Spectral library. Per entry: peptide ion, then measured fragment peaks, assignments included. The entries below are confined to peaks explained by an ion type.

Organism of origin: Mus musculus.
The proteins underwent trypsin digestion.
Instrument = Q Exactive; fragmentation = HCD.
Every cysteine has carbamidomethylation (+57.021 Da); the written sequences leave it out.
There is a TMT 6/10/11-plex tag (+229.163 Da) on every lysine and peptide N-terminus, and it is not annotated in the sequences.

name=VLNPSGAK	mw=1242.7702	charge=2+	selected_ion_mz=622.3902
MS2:
230.170 | 999 [cleaved tag]
301.244 | 279 [a1]
329.238 | 415 [b1]
376.275 | 255 [y1]
414.327 | 42 [a2]
442.323 | 216 [b2]
447.312 | 59 [y2]
504.334 | 129 [y3]
528.370 | 74 [a3]
556.365 | 294 [b3]
591.366 | 81 [y4]
613.875 | 110 [prec-NH3++]
688.418 | 505 [y5]
740.450 | 33 [b5]
802.461 | 160 [y6]
868.507 | 32 [b7]
915.545 | 178 [y7]
Posterior probability: 99%

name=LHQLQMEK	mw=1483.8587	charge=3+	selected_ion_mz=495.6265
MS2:
101.071 | 691 [imm Q]
102.055 | 46 [imm E]
104.053 | 51 [imm M]
110.071 | 407 [imm H]
214.155 | 50 [int(QL-CO)]
230.170 | 631 [cleaved tag]
240.660 | 227 [b2++]
242.149 | 62 [int(QL)]
266.124 | 33 [int(HQ)]
304.689 | 879 [b3++]
315.259 | 161 [a1]
343.254 | 540 [b1]
361.231 | 143 [b4++]
373.706 | 64 [y4-H2O++]
376.275 | 502 [y1]
416.747 | 50 [b5-NH3++]
425.261 | 53 [b5++]
452.318 | 179 [a2]
480.313 | 999 [b2]
487.307 | 105 [y2-H2O]
505.318 | 455 [y2]
580.376 | 78 [a3]
608.371 | 369 [b3]
636.358 | 462 [y3]
721.455 | 92 [b4]
746.405 | 59 [y4-H2O]
747.389 | 227 [y4-NH3]
764.416 | 163 [y4]
877.501 | 58 [y5]
Posterior probability: 99%

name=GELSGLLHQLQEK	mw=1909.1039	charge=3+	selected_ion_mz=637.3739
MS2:
101.071 | 45 [imm Q]
102.055 | 25 [imm E]
110.071 | 999 [imm H]
214.154 | 23 [int(QL-CO)]
223.155 | 22 [int(LH-CO)]
230.170 | 276 [cleaved tag]
242.149 | 15 [int(QL)]
251.150 | 42 [int(LH)]
266.124 | 96 [int(HQ)]
287.191 | 16 [b1]
376.275 | 255 [y1]
379.208 | 26 [int(LHQ)]
388.239 | 18 [a2]
416.233 | 76 [b2]
428.757 | 15 [y5-H2O++]
487.307 | 21 [y2-H2O]
505.317 | 135 [y2]
506.292 | 26 [y6++]
518.802 | 57 [b8++]
529.316 | 41 [b3]
582.831 | 56 [b9++]
615.366 | 21 [y3-H2O]
616.349 | 118 [b4]
633.376 | 144 [y3]
645.378 | 16 [a5]
655.360 | 18 [b5-H2O]
673.370 | 287 [b5]
746.459 | 187 [y4]
758.459 | 153 [a6]
786.454 | 360 [b6]
856.505 | 16 [y5-H2O]
857.492 | 60 [y5-NH3]
871.543 | 36 [a7]
874.519 | 74 [y5]
899.538 | 263 [b7]
1011.576 | 26 [y6]
Posterior probability: 99%

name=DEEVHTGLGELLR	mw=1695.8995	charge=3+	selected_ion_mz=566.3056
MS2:
102.055 | 35 [imm E]
110.071 | 999 [imm H]
112.087 | 16 [imm R-NH3]
158.092 | 47 [y1-NH3]
175.119 | 201 [y1]
187.071 | 26 [int(GE)]
199.180 | 13 [int(LL-CO)]
227.175 | 16 [int(LL)]
230.170 | 95 [cleaved tag]
237.134 | 34 [int(VH)]
239.113 | 37 [int(HT)]
271.176 | 42 [y2-NH3]
288.203 | 18 [y2]
300.155 | 53 [int(LGE)]
345.197 | 56 [b1]
357.176 | 16 [int(GLGE)]
384.260 | 18 [y3-NH3]
401.287 | 56 [y3]
420.208 | 65 [b5++]
446.244 | 31 [a2]
461.727 | 28 [b6-H2O++]
470.732 | 31 [b6++]
474.239 | 127 [b2]
489.279 | 62 [y9-H2O++]
490.237 | 43 [b7-H2O++]
499.242 | 27 [b7++]
560.302 | 49 [prec-H2O+++]
575.287 | 134 [a3]
584.294 | 18 [b9++]
587.350 | 99 [y5]
603.281 | 531 [b3]
639.811 | 37 [b10-H2O++]
648.816 | 19 [b10++]
674.355 | 110 [a4]
700.434 | 47 [y6]
702.349 | 335 [b4]
757.455 | 185 [y7]
840.492 | 26 [y8-H2O]
858.503 | 221 [y8]
977.548 | 18 [y9-H2O]
995.560 | 28 [y9]
Posterior probability: 99%

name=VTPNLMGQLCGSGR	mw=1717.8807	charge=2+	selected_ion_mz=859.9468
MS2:
104.053 | 45 [imm M]
112.087 | 47 [imm R-NH3]
133.043 | 67 [imm C(cam)]
158.092 | 65 [y1-NH3]
175.119 | 169 [y1]
186.087 | 32 [int(GQ)]
212.102 | 67 [int(PN)]
215.113 | 31 [y2-NH3]
230.170 | 999 [cleaved tag]
301.243 | 398 [a1]
325.187 | 46 [int(PNL)]
329.238 | 540 [b1]
376.194 | 61 [y4]
402.291 | 67 [a2]
430.286 | 383 [b2]
519.196 | 46 [y5-NH3]
536.224 | 62 [y5]
641.381 | 139 [b4]
649.309 | 50 [y6]
726.469 | 70 [a5]
754.465 | 131 [b5]
834.387 | 126 [y8]
850.939 | 44 [prec-H2O++]
885.506 | 73 [b6]
942.524 | 41 [b7]
965.428 | 116 [y9]
1070.588 | 93 [b8]
1078.515 | 61 [y10]
1175.529 | 40 [y11-NH3]
1192.552 | 53 [y11]
1272.579 | 56 [y12-NH3]
1289.608 | 519 [y12]
1390.656 | 228 [y13]
Posterior probability: 99%